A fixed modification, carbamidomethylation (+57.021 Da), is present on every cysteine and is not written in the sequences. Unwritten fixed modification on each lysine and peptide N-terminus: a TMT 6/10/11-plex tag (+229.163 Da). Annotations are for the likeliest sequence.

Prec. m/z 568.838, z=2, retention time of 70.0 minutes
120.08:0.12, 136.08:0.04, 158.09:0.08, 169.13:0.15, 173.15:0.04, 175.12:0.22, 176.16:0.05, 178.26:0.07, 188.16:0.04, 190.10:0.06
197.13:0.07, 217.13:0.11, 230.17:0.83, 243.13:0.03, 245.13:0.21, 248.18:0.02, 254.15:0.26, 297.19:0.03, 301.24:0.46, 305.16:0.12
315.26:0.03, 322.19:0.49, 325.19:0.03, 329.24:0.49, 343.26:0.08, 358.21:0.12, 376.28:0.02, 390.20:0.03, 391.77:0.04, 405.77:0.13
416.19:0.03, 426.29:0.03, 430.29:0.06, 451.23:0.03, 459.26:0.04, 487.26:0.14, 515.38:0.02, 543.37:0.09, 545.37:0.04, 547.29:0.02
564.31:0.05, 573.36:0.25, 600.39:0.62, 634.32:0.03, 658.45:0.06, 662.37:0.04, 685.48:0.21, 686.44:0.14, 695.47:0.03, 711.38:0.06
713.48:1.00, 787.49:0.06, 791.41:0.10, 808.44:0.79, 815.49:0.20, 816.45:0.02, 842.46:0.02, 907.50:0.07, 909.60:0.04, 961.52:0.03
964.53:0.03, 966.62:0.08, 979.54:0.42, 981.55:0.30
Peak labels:
- y1, 175.12
- y2, 322.19
- y3, 451.23
- y4, 564.31
- y5, 711.38
- y6, 808.44
- b1, 329.24
- b2, 426.29
- b3, 573.36
- b4, 686.44
- b5, 815.49
- y1-NH3, 158.09
- y2-NH3, 305.16
- y4-NH3, 547.29
- y6-NH3, 791.41
- a1, 301.24
- a3, 545.37
- a4, 658.45
- a5, 787.49
- int(PFL), 358.21
- int(FLE), 390.20
- int(PFLE), 487.26
- int(PFLEF), 634.32
- imm(F), 120.08
- cleaved tag, 230.17
Peptide matches:
#1 VPFLEFR	99%
Theoretical neutral mass: 1135.6593 Da
Matched intensity: 52%
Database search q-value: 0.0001
Residues the ladder does not order: none

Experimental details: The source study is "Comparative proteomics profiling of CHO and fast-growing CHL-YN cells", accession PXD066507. Organism(s): Cricetulus griseus. The study compares the proteomes of antibody-producing Chinese hamster lung (CHL-YN) cells, antibody-producing CHO-K1 cells and Chinese hamster lung tissue. The aim is to find which features of the fast-growing CHL-YN host come from the tissue and which are unique to the cell line. Biological triplicates of each group were TMT10plex-labelled, pooled and fractionated into 24 fractions, so each run holds all groups. Digestion: trypsin. MS/MS on Orbitrap Fusion Lumos, fragmentation by HCD.